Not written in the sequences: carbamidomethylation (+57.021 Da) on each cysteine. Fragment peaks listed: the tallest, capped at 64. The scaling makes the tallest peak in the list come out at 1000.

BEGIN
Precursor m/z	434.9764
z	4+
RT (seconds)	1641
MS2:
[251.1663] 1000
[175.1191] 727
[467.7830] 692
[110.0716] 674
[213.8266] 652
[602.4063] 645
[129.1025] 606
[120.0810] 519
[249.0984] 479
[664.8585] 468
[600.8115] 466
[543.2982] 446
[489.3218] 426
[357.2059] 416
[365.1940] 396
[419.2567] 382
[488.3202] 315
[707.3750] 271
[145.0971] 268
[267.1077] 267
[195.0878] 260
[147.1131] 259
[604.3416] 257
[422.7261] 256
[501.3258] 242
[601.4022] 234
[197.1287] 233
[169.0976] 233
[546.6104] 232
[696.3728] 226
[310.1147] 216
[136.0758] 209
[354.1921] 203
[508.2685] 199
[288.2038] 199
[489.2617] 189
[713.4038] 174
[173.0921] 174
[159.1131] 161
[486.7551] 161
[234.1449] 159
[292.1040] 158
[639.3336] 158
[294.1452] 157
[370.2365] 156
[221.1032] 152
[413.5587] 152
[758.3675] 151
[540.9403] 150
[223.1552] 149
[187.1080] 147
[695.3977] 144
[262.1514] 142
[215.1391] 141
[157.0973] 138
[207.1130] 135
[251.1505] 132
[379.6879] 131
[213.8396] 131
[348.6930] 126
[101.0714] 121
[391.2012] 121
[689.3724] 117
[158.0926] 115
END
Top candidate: VDGHKDIQMPDGIRR
Est. probability: 0.99
Modifications: none | Chemical formula: C72H121N25O23S | Precursor mass error: -1.3 ppm | Backbone bonds with an ion: 11 of 14 | Protein match: Cytoplasmic dynein 1 heavy chain 1 (DYNC1H1, Q14204) | Residues: 4288-4302 | Measured neutral mass: 1735.876 Da
What each peak is: immonium Q at 101.0714 | immonium H at 110.0716 | y1-NH3 at 158.0926 | y1 at 175.1191 | a2 at 187.1080 | y4++ at 251.1663 | int DGH at 310.1147 | y6-NH3++ at 348.6930 | y6++ at 357.2059 | y7++ at 422.7261 | y8++ at 486.7551 | y12+++ at 489.2617 | y4 at 501.3258 | y13+++ at 508.2685 | y9++ at 543.2982 | y14+++ at 546.6104 | y10++ at 600.8115 | y11++ at 664.8585 | y6-H2O at 695.3977 | y6-NH3 at 696.3728 | y6 at 713.4038

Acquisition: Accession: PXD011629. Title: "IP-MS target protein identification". Monoclonal antibodies were used to immunoprecipitate their target proteins from cell culture extracts, maize or zebrafish tissue lysates. The specific bands, identified by comparison with a negative antibody control on SDS-PAGE and Western blot, were excised and analysed by LC-MS/MS to identify the antigen. Sample conditions: material: SDS-PAGE gel band of immunoprecipitate; treatment: immunoprecipitation with monoclonal antibody; extract: antibody pull-down, in-gel digest. The protein sample was treated with trypsin for digestion. Peptides were fragmented with HCD.